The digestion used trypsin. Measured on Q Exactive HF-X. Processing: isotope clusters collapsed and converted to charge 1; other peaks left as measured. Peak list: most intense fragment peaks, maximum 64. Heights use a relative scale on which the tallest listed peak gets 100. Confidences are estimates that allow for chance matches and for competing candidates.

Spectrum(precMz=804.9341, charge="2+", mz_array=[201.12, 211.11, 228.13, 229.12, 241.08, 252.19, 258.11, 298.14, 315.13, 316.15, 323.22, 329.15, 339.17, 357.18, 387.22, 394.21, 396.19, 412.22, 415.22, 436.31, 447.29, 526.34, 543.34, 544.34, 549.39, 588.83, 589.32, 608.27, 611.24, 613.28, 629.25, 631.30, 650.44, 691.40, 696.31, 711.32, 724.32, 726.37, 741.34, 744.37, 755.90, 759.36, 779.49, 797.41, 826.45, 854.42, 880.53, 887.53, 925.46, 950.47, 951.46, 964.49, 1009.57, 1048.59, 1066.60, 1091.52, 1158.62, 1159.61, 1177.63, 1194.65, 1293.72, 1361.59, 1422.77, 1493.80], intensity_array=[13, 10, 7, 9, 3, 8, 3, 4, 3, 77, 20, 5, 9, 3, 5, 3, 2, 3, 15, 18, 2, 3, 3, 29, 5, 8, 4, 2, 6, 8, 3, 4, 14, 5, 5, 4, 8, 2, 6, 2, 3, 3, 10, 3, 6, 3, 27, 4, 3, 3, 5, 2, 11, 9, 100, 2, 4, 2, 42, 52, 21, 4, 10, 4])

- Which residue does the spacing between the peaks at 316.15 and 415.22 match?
  A gap of 99.07 fits valine (V), residue mass 99.07.

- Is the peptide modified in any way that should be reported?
  Yes, list a SILAC label on K15.

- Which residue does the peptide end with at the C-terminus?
  That is lysine (K).

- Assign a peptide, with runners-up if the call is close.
  SVEVQGETETIIATK(+4)
How sure: firm

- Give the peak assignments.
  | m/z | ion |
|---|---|
| 252.19 | y(2) |
| 323.22 | y(3) |
| 436.31 | y(4) |
| 549.39 | y(5) |
| 650.44 | y(6) |
| 779.49 | y(7) |
| 880.53 | y(8) |
| 1009.57 | y(9) |
| 1066.60 | y(10) |
| 1194.65 | y(11) |
| 1293.72 | y(12) |
| 1422.77 | y(13) |
| 316.15 | b(3) |
| 415.22 | b(4) |
| 1048.59 | y(10)-H2O |
| 1177.63 | y(11)-NH3 |
| 588.83 | y(11)-H2O^2 |
| 589.32 | y(11)-NH3^2 |
| 298.14 | b(3)-H2O |
| 387.22 | a(4) |
| 201.12 | int(VE-CO) |
| 211.11 | int(VE-H2O) |
| 228.13 | int(VQ) |
| 229.12 | int(VE) |
| 315.13 | int(QGE) |
| 339.17 | int(EVQ-H2O) |
| 357.18 | int(EVQ) |

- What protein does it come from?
  General vesicular transport factor p115 (USO1, O60763), residues 828 to 842.

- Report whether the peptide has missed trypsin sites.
  Zero missed sites.